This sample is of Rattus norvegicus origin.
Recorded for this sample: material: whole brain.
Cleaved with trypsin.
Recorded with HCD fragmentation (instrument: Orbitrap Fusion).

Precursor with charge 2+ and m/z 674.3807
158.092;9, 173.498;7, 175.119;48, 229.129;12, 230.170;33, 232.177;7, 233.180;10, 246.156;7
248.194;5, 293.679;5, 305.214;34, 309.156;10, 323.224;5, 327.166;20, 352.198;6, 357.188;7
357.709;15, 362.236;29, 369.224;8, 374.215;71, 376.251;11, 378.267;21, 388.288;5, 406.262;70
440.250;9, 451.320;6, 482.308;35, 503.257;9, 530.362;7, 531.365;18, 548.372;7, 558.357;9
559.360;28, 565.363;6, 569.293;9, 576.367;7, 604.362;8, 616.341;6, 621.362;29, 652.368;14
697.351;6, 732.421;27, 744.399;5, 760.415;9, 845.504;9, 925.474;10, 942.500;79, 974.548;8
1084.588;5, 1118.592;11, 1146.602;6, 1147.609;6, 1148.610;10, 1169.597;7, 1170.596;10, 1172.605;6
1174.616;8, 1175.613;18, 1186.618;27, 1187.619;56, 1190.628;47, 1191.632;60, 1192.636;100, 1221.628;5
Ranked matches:
#1 (tmtpro)-TPTQLEGAAR | 0.99
Modified residues: a TMTpro tag on the N-terminus | Calculated monoisotopic mass: 1346.7479 Da | Intensity explained: 42% | Bond coverage: 7 of 9 | Protein match: Metastasis-associated gene family, member 2 (Mta2, B2GV01) | Position in protein: 406-415 | Organism: Rattus norvegicus | Neutral mass: 1346.747 Da | Order not shown by the fragments: P2-T3, G7-A8
Fragment matches:
158.092;9 <y1-NH3>, 173.498;7 <?>, 175.119;48 <y1>, 229.129;12 <y2-NH3>, 230.170;33 <?>, 232.177;7 <?>, 233.180;10 <?>, 246.156;7 <y2>
248.194;5 <?>, 293.679;5 <?>, 305.214;34 <cleaved tag>, 309.156;10 <int PTQ-H2O>, 323.224;5 <?>, 327.166;20 <int PTQ>, 352.198;6 <?>, 357.188;7 <y4-NH3>
357.709;15 <?>, 362.236;29 <?>, 369.224;8 <?>, 374.215;71 <y4>, 376.251;11 <?>, 378.267;21 <a1>, 388.288;5 <?>, 406.262;70 <b1>
440.250;9 <int PTQL>, 451.320;6 <?>, 482.308;35 <?>, 503.257;9 <y5>, 530.362;7 <?>, 531.365;18 <?>, 548.372;7 <?>, 558.357;9 <?>
559.360;28 <?>, 565.363;6 <?>, 569.293;9 <int PTQLE>, 576.367;7 <a3>, 604.362;8 <b3>, 616.341;6 <y6>, 621.362;29 <?>, 652.368;14 <?>
697.351;6 <?>, 732.421;27 <b4>, 744.399;5 <y7>, 760.415;9 <?>, 845.504;9 <b5>, 925.474;10 <y9-NH3>, 942.500;79 <y9>, 974.548;8 <b6>
1084.588;5 <b8-H2O>, 1118.592;11 <?>, 1146.602;6 <?>, 1147.609;6 <?>, 1148.610;10 <?>, 1169.597;7 <?>, 1170.596;10 <?>, 1172.605;6 <?>
1174.616;8 <?>, 1175.613;18 <?>, 1186.618;27 <?>, 1187.619;56 <?>, 1190.628;47 <?>, 1191.632;60 <?>, 1192.636;100 <?>, 1221.628;5 <?>